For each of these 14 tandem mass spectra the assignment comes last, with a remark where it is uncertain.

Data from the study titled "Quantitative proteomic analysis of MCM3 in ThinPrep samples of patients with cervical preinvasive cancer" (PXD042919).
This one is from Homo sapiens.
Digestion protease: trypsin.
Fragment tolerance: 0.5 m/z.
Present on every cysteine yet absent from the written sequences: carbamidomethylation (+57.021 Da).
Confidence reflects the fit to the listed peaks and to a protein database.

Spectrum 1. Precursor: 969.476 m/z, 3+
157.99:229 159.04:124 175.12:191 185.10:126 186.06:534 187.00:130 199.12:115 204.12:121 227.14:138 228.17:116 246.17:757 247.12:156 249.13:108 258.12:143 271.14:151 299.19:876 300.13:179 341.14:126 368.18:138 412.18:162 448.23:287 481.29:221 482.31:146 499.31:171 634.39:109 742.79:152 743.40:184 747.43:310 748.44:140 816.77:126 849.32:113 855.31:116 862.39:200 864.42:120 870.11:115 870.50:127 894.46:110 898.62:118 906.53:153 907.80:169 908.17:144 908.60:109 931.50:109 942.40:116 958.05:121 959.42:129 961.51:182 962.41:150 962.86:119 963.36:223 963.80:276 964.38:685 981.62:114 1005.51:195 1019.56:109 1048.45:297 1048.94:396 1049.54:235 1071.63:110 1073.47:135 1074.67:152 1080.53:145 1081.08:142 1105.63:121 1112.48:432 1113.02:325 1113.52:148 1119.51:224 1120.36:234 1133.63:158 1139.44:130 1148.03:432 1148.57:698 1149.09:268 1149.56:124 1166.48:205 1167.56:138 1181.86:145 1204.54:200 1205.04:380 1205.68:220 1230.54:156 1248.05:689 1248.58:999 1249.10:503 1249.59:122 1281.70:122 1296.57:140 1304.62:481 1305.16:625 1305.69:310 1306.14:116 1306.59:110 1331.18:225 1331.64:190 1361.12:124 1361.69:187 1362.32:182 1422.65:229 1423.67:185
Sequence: NALLSLAKGDRSE[Methyl]DFGVNE[Methyl]DLADSDAR
Certainty: tentative
Also possible: NALLSLAKGDR[Methyl]SEDFGVNE[Methyl]DLADSDAR - doubtful; NALLSLAKGDRSED[Methyl]FGVNE[Methyl]DLADSDAR - doubtful
Same sequence; the site is what is uncertain.
Protein's organism: Homo sapiens
Measured neutral mass: 2905.406 Da
Explained peaks (first sequence): 175.12 [y1], 186.06 [b2], 246.17 [y2], 299.19 [b3], 412.18 [b4], 448.23 [y4], 481.29 [b5-H2O], 499.31 [b5], 634.39 [y6], 747.43 [y7], 748.44 [y7 isotope], 862.39 [y8], 894.46 [b17^2+], 963.80 [p-H2O^3+], 1005.51 [y9], 1048.94 [y19^2+], 1080.53 [b20^2+], 1112.48 [y20^2+], 1119.51 [y10], 1148.03 [y21^2+], 1205.04 [y22^2+], 1248.58 [y23^2+], 1304.62 [y24^2+], 1331.18 [b25^2+], 1361.12 [y25^2+], 1422.65 [y13], 1423.67 [y13 isotope]

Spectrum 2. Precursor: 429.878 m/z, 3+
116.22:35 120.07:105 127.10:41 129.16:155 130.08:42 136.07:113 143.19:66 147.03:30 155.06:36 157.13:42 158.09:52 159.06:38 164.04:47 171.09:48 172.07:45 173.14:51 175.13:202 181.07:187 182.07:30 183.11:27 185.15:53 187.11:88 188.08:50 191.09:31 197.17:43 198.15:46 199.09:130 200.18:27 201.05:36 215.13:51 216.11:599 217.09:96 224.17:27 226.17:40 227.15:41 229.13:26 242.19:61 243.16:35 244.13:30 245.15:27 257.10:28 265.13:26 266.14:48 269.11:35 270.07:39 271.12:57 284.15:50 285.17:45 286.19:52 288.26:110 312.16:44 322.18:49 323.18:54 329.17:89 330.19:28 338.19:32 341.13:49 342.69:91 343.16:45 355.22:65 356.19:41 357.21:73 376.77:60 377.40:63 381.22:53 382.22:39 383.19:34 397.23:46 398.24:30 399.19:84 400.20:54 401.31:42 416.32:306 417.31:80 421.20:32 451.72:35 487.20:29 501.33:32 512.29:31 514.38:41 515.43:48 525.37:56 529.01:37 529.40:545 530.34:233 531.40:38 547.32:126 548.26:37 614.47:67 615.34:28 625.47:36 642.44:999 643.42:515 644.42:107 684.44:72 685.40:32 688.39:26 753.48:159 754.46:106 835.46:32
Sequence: no peptide assigned
Measured neutral mass: 1286.612 Da

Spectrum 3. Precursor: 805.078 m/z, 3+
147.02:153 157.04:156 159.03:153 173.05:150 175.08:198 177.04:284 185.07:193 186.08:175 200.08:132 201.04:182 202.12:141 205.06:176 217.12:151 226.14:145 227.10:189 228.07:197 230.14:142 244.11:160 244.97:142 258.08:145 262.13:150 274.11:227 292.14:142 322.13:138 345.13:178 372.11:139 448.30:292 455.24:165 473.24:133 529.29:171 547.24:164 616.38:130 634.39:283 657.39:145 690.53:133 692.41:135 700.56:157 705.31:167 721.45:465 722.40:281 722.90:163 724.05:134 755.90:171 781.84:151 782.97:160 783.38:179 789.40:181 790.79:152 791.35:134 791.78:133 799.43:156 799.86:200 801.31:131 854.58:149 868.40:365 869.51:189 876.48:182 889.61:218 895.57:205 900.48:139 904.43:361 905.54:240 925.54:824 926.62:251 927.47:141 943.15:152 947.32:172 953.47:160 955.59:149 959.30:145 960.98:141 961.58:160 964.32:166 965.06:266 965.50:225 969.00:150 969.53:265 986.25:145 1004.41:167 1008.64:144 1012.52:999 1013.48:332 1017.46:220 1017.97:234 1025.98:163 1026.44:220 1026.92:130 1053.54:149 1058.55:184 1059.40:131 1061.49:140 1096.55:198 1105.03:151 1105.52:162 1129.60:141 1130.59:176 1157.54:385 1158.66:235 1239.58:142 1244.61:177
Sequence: GFSAN[Deamidated]SARLPGVSRSGFSSVSVSR
Certainty: fairly confident
Formula: C102H165N33O35
Protein's organism: Homo sapiens
Measured neutral mass: 2412.212 Da
Residues whose order the peaks leave open: G1-F2, A4-A7, R8-R14, S19-V20, S21-V22
Explained peaks: 175.08 [y1], 205.06 [b2], 262.13 [y2], 292.14 [b3], 448.30 [y4], 547.24 [b6-H2O or y5], 616.38 [y6-H2O], 634.39 [y6], 721.45 [y7], 722.40 [y7 isotope], 799.43 [p-H2O^3+], 868.40 [y8], 869.51 [y8 isotope], 889.61 [y17^2+], 925.54 [y9], 926.62 [y9 isotope], 1012.52 [y10], 1013.48 [y10 isotope], 1105.03 [y22^2+]

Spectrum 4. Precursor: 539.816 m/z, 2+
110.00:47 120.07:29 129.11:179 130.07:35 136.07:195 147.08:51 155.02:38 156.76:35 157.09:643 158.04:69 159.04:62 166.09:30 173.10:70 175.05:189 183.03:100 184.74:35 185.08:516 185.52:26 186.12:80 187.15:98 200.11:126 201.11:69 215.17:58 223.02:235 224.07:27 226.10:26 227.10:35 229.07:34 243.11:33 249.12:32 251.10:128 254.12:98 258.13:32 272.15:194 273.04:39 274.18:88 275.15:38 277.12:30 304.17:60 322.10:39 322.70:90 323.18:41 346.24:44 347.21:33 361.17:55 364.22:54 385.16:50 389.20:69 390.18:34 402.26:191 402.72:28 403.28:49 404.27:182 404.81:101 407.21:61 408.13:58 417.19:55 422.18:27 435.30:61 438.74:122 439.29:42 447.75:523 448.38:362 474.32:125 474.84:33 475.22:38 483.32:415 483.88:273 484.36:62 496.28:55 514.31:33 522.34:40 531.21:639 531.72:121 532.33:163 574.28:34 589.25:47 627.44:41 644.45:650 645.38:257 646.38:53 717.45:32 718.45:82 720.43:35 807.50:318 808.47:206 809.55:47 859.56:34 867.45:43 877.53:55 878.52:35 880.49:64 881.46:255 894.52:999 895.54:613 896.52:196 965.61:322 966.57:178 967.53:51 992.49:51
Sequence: unidentified
Measured neutral mass: 1077.617 Da

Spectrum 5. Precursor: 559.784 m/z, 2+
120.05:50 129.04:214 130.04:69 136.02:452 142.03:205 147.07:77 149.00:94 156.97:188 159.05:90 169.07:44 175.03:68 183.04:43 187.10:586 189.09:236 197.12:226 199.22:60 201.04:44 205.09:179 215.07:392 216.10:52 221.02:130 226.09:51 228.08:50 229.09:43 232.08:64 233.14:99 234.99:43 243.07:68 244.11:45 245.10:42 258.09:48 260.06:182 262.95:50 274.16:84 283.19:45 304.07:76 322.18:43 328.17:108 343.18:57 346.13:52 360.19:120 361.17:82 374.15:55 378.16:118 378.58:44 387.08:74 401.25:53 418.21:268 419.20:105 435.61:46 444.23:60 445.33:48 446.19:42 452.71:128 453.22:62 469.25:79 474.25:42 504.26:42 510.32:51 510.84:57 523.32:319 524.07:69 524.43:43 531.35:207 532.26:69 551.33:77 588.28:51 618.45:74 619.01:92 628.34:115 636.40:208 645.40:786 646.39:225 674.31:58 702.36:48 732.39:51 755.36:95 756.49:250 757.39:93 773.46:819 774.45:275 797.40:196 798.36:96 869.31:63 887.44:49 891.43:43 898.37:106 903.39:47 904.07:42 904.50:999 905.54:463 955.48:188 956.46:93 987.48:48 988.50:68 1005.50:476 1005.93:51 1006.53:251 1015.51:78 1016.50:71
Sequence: ITMQNLND[Methyl]R
Certainty: tentative
Also possible: ITMQNLNDR[Methyl] - doubtful; LTMQNLNDR[Methyl] - doubtful
Measured neutral mass: 1117.553 Da
Explained peaks (first sequence): 187.10 [a2], 197.12 [b2-H2O], 215.07 [b2], 328.17 [b3-H2O], 401.25 [y3-NH3], 418.21 [y3], 419.20 [y3 isotope], 452.71 [y7^2+], 474.25 [b4], 531.35 [y4], 532.26 [y4 isotope], 588.28 [b5], 628.34 [y5-NH3], 645.40 [y5], 646.39 [y5 isotope], 773.46 [y6], 774.45 [y6 isotope], 797.40 [b7-H2O], 798.36 [b7-H2O isotope], 887.44 [y7-NH3], 904.50 [y7], 905.54 [y7 isotope], 987.48 [y8-H2O], 988.50 [y8-NH3], 1005.50 [y8]

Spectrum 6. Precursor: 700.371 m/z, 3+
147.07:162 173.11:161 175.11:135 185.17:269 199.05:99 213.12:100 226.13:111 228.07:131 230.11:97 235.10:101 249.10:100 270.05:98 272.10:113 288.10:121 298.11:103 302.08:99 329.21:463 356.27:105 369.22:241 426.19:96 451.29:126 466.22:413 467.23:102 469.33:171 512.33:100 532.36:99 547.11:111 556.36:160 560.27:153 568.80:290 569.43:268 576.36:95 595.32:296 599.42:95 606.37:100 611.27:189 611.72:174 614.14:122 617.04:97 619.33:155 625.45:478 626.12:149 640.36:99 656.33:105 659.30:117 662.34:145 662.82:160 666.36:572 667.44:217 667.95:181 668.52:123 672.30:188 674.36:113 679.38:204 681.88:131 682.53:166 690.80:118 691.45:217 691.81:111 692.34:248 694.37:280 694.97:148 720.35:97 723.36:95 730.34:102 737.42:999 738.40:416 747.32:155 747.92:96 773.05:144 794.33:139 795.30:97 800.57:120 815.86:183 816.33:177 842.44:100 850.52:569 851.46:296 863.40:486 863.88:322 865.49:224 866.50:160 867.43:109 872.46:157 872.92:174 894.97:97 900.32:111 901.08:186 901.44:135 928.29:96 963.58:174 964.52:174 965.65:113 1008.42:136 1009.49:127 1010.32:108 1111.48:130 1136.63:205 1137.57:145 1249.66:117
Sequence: no confident match
Measured neutral mass: 2098.091 Da

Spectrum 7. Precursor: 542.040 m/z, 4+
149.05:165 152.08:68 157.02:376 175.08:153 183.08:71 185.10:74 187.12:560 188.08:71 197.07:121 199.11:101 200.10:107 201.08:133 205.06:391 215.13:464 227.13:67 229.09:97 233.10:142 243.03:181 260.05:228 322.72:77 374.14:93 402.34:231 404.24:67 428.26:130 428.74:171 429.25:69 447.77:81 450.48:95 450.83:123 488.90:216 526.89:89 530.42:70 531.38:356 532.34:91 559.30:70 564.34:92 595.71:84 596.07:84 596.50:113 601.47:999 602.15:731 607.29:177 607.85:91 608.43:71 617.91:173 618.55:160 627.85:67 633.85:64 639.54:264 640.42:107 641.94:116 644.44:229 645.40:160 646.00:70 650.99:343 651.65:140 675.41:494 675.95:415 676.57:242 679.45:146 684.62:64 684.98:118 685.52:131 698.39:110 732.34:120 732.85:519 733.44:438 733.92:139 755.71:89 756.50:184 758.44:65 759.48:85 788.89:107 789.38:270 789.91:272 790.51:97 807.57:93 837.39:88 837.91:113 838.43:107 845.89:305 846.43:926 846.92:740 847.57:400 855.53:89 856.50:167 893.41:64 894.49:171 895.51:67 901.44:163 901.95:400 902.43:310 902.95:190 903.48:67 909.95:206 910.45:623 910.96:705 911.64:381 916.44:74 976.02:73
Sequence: ITMQNLN[Deamidated]DRLASYLEKVR
Certainty: leaning
Also possible: ITMQN[Deamidated]LNDRLASYLEKVR - doubtful; ITMQ[Deamidated]NLNDRLASYLEKVR - doubtful
Same sequence; the site is what is uncertain.
Protein's organism: Homo sapiens
Measured neutral mass: 2164.131 Da
Explained peaks (first sequence): 157.02 [y1-H2O], 175.08 [y1], 187.12 [a2], 215.13 [b2], 322.72 [y5^2+], 402.34 [y3], 404.24 [y6^2+], 531.38 [y4], 532.34 [y4 isotope], 617.91 [y10^2+], 644.44 [y5], 675.41 [y11^2+], 732.85 [y12^2+], 789.38 [y13^2+ or y6-H2O], 807.57 [y6], 846.43 [y14^2+], 894.49 [y7], 895.51 [y7 isotope], 910.96 [y15^2+], 976.02 [y16^2+]

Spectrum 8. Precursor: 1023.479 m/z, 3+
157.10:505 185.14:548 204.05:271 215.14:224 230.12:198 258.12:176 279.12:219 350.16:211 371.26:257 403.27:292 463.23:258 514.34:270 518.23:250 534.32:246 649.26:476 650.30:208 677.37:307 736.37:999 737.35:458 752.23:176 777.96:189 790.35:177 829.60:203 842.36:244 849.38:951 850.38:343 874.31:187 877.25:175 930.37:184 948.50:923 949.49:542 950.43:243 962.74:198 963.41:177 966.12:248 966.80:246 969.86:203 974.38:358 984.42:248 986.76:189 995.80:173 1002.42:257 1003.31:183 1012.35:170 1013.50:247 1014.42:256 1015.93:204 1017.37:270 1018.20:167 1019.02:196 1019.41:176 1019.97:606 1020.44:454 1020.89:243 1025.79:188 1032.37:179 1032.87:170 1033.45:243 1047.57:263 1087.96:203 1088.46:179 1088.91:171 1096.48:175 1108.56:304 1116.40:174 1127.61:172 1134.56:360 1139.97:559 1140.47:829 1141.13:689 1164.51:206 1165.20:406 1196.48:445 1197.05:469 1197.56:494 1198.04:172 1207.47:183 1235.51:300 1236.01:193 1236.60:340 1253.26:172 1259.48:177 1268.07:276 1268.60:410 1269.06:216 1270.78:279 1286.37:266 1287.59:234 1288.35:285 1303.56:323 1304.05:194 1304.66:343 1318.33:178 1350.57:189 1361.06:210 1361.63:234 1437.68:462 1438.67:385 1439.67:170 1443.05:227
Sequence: ALYDAE[Methyl]LSQM[Oxidation]QTHISDTSVVLSMDNNR
Certainty: fairly confident
Formula: C127H206N36O48S2
Measured neutral mass: 3067.415 Da
Residues whose order the peaks leave open: A1-L2, Q9-I14, N25-R27
Explained peaks: 157.10 [a2 or y1-H2O], 185.14 [b2], 403.27 [y3], 463.23 [b4], 518.23 [y4], 534.32 [b5], 649.26 [y5], 650.30 [y5 isotope], 677.37 [b6], 736.37 [y6], 737.35 [y6 isotope], 790.35 [b7], 849.38 [y7], 850.38 [y7 isotope], 948.50 [y8], 949.49 [y8 isotope], 1002.42 [b18-H2O^2+], 1047.57 [y9], 1096.48 [y19^2+], 1134.56 [y10], 1140.47 [y20^2+], 1197.05 [y21^2+], 1235.51 [y11], 1268.07 [y22^2+], 1303.56 [y23^2+], 1350.57 [y12], 1361.06 [y24^2+], 1437.68 [y13], 1438.67 [y13 isotope]

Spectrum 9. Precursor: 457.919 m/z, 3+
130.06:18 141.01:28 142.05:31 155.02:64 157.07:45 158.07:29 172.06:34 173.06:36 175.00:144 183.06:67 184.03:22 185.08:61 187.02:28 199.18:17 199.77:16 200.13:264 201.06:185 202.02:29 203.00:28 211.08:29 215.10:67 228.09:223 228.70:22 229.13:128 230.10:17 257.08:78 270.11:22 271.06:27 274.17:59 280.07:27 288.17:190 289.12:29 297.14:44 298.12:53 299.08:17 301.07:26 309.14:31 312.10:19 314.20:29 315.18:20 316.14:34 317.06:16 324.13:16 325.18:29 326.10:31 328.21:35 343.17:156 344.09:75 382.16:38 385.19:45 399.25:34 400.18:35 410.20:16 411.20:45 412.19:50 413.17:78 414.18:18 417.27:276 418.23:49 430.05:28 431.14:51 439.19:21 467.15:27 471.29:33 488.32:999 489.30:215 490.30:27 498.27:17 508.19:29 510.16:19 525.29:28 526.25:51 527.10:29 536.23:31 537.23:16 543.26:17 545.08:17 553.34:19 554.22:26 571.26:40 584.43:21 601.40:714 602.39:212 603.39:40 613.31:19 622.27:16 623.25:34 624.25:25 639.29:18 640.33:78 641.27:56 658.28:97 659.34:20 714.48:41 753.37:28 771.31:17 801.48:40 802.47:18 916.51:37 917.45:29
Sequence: NLDLDSIIAE[Methyl]VR
Certainty: fairly confident
Formula: C59H102N16O21
Measured neutral mass: 1370.735 Da
Residues whose order the peaks leave open: N1-L2
Explained peaks: 157.07 [y1-H2O], 175.00 [y1], 200.13 [a2], 211.08 [b2-NH3], 228.09 [b2], 274.17 [y2], 325.18 [b3-H2O], 326.10 [b3-NH3], 343.17 [b3], 399.25 [y3-H2O], 417.27 [y3], 418.23 [y3 isotope], 439.19 [b4-NH3], 471.29 [y4-NH3], 488.32 [y4], 489.30 [y4 isotope], 554.22 [b5-NH3], 571.26 [b5], 601.40 [y5], 602.39 [y5 isotope], 658.28 [b6], 659.34 [b6 isotope], 714.48 [y6], 801.48 [y7], 802.47 [y7 isotope], 916.51 [y8]

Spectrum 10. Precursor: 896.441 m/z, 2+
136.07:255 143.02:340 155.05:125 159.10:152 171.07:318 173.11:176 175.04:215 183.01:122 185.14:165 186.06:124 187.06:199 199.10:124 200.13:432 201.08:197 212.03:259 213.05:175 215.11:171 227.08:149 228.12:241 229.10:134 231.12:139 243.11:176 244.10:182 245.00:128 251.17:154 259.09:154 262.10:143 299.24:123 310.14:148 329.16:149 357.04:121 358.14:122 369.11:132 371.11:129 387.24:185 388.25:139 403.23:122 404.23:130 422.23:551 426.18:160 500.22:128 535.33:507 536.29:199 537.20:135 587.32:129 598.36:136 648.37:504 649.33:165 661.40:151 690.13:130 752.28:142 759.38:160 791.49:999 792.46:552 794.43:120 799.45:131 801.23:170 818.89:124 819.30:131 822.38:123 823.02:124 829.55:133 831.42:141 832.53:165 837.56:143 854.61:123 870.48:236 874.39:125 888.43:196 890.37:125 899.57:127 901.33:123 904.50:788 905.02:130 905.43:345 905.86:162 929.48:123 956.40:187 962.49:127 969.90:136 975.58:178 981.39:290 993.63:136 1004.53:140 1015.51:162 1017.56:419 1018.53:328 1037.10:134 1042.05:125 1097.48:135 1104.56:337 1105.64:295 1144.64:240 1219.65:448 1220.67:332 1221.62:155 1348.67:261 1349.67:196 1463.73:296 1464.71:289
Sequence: GLGTDEDSLIE[Methyl]IICSR
Certainty: fairly confident
Formula: C74H126N20O29S
Measured neutral mass: 1790.867 Da
Residues whose order the peaks leave open: G1-L2
Explained peaks: 143.02 [a2], 171.07 [b2], 175.04 [y1], 200.13 [a3], 228.12 [b3], 244.10 [y2-H2O], 262.10 [y2], 329.16 [b4], 404.23 [y3-H2O], 422.23 [y3], 426.18 [b5-H2O], 535.33 [y4], 536.29 [y4 isotope], 648.37 [y5], 649.33 [y5 isotope], 791.49 [y6], 792.46 [y6 isotope], 870.48 [b9-H2O], 888.43 [b9], 904.50 [y7], 1017.56 [y8], 1018.53 [y8 isotope], 1104.56 [y9], 1105.64 [y9 isotope], 1144.64 [b11], 1219.65 [y10], 1220.67 [y10 isotope], 1348.67 [y11], 1349.67 [y11 isotope], 1463.73 [y12], 1464.71 [y12 isotope]

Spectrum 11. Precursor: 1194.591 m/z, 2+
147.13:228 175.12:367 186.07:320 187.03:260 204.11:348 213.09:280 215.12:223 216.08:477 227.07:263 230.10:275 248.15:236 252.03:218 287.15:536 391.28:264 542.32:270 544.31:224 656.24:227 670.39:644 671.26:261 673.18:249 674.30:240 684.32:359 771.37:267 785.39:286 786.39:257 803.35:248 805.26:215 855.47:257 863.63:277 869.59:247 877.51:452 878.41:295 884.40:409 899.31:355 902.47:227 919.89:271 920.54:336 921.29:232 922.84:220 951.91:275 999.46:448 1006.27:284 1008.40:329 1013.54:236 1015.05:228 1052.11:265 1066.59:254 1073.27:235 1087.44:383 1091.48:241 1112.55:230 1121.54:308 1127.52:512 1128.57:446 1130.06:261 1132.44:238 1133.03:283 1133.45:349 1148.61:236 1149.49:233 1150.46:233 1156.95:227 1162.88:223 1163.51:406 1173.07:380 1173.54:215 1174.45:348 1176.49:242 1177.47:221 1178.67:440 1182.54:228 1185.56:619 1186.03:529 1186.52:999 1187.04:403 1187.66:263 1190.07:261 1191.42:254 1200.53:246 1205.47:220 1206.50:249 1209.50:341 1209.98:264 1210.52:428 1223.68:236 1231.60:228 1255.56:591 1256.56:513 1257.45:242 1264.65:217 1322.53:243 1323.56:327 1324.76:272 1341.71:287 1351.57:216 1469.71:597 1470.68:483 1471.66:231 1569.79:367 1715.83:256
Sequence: TNAE[Methyl]NEFVTIKKDVDGAYMTK
Certainty: leaning
Also possible: TNAENE[Methyl]FVTIKKDVDGAYMTK - doubtful
Same sequence; the site is what is uncertain.
Protein's organism: Homo sapiens
Measured neutral mass: 2387.167 Da
Explained peaks (first sequence): 147.13 [y1], 216.08 [b2], 230.10 [y2-H2O], 248.15 [y2], 287.15 [b3], 542.32 [y4], 544.31 [b5], 656.24 [b6-NH3], 670.39 [y6], 671.26 [y6 isotope], 673.18 [b6], 785.39 [y7], 803.35 [b7-NH3], 884.40 [y8], 902.47 [b8-NH3], 999.46 [y9], 1121.54 [b20^2+], 1127.52 [y10], 1128.57 [y10 isotope], 1133.45 [b10], 1185.56 [p-H2O^2+], 1186.52 [p-NH3^2+], 1255.56 [y11], 1256.56 [y11 isotope], 1469.71 [y13], 1470.68 [y13 isotope], 1715.83 [y15]

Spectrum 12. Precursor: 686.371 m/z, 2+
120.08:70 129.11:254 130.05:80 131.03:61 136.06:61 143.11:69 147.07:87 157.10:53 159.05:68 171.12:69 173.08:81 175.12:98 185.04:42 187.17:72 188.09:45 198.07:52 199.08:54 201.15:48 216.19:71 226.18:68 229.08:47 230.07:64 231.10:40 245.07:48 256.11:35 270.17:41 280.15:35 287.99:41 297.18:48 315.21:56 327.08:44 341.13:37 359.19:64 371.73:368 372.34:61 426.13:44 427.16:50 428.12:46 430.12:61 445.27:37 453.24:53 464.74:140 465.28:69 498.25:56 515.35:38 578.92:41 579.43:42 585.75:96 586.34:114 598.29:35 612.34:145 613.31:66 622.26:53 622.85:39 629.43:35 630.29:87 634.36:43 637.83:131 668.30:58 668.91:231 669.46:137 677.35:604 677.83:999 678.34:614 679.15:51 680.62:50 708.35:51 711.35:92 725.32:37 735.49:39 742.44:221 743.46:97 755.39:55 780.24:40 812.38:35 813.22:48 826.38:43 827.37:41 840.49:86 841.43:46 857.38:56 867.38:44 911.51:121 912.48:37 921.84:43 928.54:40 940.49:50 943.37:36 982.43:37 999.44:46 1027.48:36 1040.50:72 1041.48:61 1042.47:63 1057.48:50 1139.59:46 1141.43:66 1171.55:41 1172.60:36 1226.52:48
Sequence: QSVEADINGLR[Methyl]R
Certainty: fairly confident
Formula: C56H98N20O20
Measured neutral mass: 1370.727 Da
Residues whose order the peaks leave open: Q1-S2, A5-D6, G9-L10
Explained peaks: 157.10 [y1-H2O], 175.12 [y1], 198.07 [b2-H2O], 199.08 [b2-NH3], 216.19 [b2], 297.18 [b3-H2O], 315.21 [b3], 371.73 [y6^2+], 426.13 [b4-H2O], 427.16 [b4-NH3], 464.74 [y8^2+], 498.25 [b5-NH3], 612.34 [y5-NH3 or b6-H2O], 629.43 [y5], 630.29 [b6], 677.35 [p-H2O^2+], 678.34 [p-NH3^2+], 725.32 [b7-H2O], 742.44 [y6], 840.49 [y7-NH3 or b8-NH3], 857.38 [b8], 911.51 [y8-NH3], 912.48 [y8-NH3 isotope], 928.54 [y8], 1027.48 [b10], 1139.59 [y10-NH3]

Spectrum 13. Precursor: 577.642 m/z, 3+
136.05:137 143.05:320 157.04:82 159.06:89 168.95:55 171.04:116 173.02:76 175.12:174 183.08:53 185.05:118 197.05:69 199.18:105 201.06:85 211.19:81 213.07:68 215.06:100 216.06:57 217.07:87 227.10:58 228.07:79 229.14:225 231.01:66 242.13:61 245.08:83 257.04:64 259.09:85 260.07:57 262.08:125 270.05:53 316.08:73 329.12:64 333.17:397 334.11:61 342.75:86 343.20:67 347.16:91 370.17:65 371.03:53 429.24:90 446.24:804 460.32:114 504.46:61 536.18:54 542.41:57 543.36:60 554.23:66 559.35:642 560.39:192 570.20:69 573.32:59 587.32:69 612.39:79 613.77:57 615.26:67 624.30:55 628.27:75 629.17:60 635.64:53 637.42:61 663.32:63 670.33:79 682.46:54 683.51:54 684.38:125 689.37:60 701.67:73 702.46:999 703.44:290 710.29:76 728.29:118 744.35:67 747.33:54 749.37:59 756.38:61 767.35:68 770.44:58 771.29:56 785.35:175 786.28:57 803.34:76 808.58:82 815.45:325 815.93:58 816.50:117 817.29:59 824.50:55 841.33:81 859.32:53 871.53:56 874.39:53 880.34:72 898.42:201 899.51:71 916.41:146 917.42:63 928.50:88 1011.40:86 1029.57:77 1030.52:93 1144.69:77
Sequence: not identified
Measured neutral mass: 1729.904 Da

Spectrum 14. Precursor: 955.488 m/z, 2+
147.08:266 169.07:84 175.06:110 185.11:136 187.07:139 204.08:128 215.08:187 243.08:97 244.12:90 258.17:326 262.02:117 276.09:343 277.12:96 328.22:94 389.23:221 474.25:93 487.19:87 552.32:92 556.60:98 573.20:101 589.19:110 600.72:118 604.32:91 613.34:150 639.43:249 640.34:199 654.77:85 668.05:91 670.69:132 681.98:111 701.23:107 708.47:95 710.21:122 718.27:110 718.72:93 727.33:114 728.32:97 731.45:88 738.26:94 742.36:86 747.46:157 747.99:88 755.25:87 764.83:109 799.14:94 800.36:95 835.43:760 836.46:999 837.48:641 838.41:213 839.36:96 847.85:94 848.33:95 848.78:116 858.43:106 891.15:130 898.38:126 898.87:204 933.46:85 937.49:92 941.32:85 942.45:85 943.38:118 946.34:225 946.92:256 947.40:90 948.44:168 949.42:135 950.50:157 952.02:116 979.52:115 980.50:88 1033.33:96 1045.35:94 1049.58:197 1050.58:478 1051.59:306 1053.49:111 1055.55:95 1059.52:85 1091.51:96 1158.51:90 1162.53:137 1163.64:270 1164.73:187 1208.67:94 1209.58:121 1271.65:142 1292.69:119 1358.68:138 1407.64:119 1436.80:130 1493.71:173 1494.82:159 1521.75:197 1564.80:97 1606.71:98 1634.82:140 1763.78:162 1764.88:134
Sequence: ITMQN[Deamidated]LNDRLASYLEK
Certainty: tentative
Also possible: ITMQNLN[Deamidated]DRLASYLEK - doubtful
Same sequence; the site is what is uncertain.
Protein's organism: Homo sapiens
Measured neutral mass: 1908.961 Da
Explained peaks (first sequence): 147.08 [y1], 187.07 [a2], 215.08 [b2], 258.17 [y2-H2O], 276.09 [y2], 328.22 [b3-H2O], 389.23 [y3], 474.25 [b4], 552.32 [y4], 589.19 [b5], 639.43 [y5], 898.87 [y15^2+], 946.34 [p-H2O^2+], 979.52 [y8], 980.50 [y8 isotope], 1059.52 [a9], 1208.67 [y10], 1271.65 [b11], 1358.68 [b12], 1436.80 [y12], 1493.71 [a13], 1521.75 [b13], 1564.80 [y13], 1634.82 [b14], 1763.78 [b15], 1764.88 [b15 isotope]